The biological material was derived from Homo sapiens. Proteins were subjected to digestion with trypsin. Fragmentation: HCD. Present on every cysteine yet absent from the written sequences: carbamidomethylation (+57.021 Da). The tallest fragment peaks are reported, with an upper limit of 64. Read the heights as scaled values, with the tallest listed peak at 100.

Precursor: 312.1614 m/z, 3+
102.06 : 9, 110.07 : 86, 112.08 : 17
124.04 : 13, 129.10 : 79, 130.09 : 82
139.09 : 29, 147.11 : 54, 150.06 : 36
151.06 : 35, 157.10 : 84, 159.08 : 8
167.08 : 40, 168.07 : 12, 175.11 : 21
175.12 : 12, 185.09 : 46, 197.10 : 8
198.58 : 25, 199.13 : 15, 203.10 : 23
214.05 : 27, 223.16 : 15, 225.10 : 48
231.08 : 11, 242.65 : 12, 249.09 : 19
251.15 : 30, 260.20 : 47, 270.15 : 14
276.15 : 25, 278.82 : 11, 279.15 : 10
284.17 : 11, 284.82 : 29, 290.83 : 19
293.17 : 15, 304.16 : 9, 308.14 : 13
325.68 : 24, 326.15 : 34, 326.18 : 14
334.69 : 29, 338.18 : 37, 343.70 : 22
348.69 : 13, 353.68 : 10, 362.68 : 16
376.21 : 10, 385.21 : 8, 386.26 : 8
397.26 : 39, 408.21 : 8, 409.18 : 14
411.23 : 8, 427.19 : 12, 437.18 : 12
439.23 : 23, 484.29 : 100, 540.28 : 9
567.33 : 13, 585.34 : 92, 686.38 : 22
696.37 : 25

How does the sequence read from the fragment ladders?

From precursor m/z 312.1614 and charge 3+, the neutral mass comes to 933.462 Da.

y fragments, read from the C-terminus, starting with one water and one proton (19.018):
y1 147.11: +128.09 = K
y2 260.20: +113.09 = L/I
y3 397.26: +137.06 = H
y4 484.29: +87.03 = S
y5 585.34: +101.05 = T
y6 686.38: +101.04 = T
Gap from the last y ion to MH+: 248.09 = a gap that may be M(+15.99) + T (this step gives no order)

The steps fix (248.09 Da)TTSHLK, where a mass stands for residues that they leave open. L stands for leucine or isoleucine, which have the same mass.

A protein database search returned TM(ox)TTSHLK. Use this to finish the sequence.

248.09 = TM(ox) (calculated 248.083)
The whole peptide comes to 933.459 Da, against 933.462 measured.

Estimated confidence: firm
Peaks accounted for:
Imm-H 110.07
y(1)-H2O 129.10
y(1)-NH3 130.09
y(1) 147.11
b(2)-CH4SO 185.09
y(3)^2+ 199.13
b(2)-H2O 231.08
y(4)^2+ 242.65
b(2) 249.09
y(2) 260.20
y(5)-H2O^2+ 284.17
precursor-CH4SO^3+ 290.83
y(5)^2+ 293.17
int. TSH-H2O 308.14
int. TSH 326.15
y(6)-H2O^2+ 334.69
int. SHL 338.18
y(6)^2+ 343.70
y(3) 397.26
y(7)-H2O^2+ 408.21
int. TTSH 427.19
int. TSHL 439.23
y(4) 484.29
y(5)-H2O 567.33
y(5) 585.34
y(6) 686.38